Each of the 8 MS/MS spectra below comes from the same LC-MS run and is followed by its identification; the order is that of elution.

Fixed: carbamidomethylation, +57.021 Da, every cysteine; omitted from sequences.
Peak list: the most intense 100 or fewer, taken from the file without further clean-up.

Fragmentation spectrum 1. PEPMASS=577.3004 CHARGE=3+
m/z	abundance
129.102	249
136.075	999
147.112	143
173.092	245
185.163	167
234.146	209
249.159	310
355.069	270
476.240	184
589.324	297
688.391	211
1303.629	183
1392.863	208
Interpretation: EAYIVTNNHVINGASK
Estimated confidence: strong
Assigned peaks: 136.075 imm Y, 589.324 y(6), 129.102 y(1)-H2O, 173.092 a(2), 688.391 y(7), 234.146 y(2), 476.240 y(5), 147.112 y(1)

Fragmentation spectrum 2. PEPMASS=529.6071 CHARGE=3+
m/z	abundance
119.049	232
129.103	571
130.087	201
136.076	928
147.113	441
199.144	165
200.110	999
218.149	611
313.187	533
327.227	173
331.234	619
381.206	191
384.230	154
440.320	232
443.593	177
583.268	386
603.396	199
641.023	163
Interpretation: KVVLYTDNASDYAK
Estimated confidence: strong
Assigned peaks: 136.076 imm Y, 218.149 y(2), 129.103 y(1)-H2O, 147.113 y(1), 583.268 y(5), 440.320 b(4), 130.087 y(1)-NH3, 603.396 b(5), 381.206 y(3), 199.144 internal VV

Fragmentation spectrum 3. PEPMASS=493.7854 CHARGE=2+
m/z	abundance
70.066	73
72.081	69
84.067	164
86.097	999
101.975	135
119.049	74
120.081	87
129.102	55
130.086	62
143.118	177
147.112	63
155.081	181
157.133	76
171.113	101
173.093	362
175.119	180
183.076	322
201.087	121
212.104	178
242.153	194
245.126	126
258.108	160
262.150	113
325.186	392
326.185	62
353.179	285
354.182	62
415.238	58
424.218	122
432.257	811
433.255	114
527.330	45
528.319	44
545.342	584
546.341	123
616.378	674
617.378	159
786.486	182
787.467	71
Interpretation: EAGLALGISR
Estimated confidence: very strong
Assigned peaks: 86.097 imm L/I, 432.257 y(4), 616.378 y(6), 545.342 y(5), 173.093 a(2), 183.076 b(2)-H2O, 353.179 b(4)-H2O, 786.486 y(8), 175.119 y(1), 143.118 internal GL-CO, 258.108 b(3), 617.378 y(6) 13C, 245.126 y(2)-NH3, 546.341 y(5) 13C, 424.218 b(5)-H2O, 201.087 b(2), 262.150 y(2), 171.113 internal GL, 354.182 b(4)-H2O 13C, 527.330 y(5)-H2O, 528.319 y(5)-NH3

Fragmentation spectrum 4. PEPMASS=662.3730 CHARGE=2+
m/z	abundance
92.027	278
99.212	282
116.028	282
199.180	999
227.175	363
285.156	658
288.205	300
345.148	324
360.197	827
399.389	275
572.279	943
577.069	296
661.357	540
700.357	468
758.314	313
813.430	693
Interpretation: LINGLLQPDQGR
Estimated confidence: strong
Assigned peaks: 199.180 a(2), 572.279 y(5), 360.197 y(3), 813.430 y(7), 285.156 internal ING, 227.175 b(2)

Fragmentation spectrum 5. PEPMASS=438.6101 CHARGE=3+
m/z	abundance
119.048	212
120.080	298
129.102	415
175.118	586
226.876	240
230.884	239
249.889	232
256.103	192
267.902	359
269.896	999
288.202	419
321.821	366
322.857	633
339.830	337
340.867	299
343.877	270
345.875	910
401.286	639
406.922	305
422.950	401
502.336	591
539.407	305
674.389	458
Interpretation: KLILATGDTLIR
Estimated confidence: strong
Assigned peaks: 401.286 y(3), 502.336 y(4), 175.118 y(1), 674.389 y(6), 288.202 y(2)

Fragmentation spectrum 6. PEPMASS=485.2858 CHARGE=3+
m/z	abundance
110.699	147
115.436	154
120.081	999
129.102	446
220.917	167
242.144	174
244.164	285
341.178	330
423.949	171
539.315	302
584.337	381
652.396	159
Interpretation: LPSLQLFAPDKPK
Estimated confidence: strong
Assigned peaks: 120.081 imm F, 129.102 y(1)-H2O, 584.337 y(5), 539.315 b(5), 244.164 y(2), 652.396 b(6)

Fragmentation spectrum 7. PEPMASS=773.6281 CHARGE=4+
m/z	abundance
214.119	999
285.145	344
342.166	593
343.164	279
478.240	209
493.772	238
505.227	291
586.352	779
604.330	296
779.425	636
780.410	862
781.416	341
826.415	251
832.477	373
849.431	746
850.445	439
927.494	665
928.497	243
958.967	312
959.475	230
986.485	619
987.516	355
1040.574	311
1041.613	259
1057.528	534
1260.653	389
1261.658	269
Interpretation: VNISDSDMSILHQGFYQVAHGTSGLTTGR
Estimated confidence: strong
Assigned peaks: 214.119 b(2), 849.431 y(9), 986.485 y(10), 1057.528 y(11), 958.967 y(18) 2+, 604.330 y(6), 826.415 y(16) 2+, 959.475 y(18) 2+ 13C

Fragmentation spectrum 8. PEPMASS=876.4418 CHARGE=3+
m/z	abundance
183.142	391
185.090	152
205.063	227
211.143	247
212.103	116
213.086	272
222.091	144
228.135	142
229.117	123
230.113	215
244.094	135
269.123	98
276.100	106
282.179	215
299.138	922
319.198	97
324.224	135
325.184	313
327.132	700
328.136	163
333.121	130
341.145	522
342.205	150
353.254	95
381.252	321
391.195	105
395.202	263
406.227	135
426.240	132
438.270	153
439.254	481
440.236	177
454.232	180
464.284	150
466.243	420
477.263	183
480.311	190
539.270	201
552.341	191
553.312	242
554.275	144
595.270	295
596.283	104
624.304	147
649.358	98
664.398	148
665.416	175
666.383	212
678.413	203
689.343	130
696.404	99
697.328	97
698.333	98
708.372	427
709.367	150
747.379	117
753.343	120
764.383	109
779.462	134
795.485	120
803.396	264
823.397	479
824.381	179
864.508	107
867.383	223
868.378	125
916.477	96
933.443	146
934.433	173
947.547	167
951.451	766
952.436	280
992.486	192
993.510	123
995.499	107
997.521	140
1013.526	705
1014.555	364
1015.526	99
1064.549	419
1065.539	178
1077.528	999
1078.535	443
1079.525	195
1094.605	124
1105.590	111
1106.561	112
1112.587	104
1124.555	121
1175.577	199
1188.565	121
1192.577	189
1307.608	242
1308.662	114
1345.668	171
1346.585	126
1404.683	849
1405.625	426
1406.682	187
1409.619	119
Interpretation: YYINPIIDLIGM(+15.99)QPLNEM(+15.99)ASTAK
Estimated confidence: very strong
Assigned peaks: 1077.528 y(10), 299.138 a(2), 1013.526 y(10)-CH4SO, 327.132 b(2), 1078.535 y(10) 13C, 867.383 y(8), 539.270 y(10) 2+, 992.486 b(8), 477.263 y(5), 328.136 b(2) 13C, 624.304 y(6), 406.227 y(4), 689.343 y(7)-CH4SO, 1188.565 y(11)-NH3, 753.343 y(7), 1409.619 y(13), 747.379 b(6)-NH3, 1105.590 b(9), 764.383 b(6), 319.198 y(3)

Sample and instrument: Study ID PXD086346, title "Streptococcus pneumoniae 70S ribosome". Material from Streptococcus pneumoniae TIGR4 was analysed. Conditions of this sample: strain: TIGR4; material: purified 70S ribosome; genotype: wild type; extract: in-gel trypsin digest, three gel slices. The protease here was trypsin. MS used: Q Exactive HF.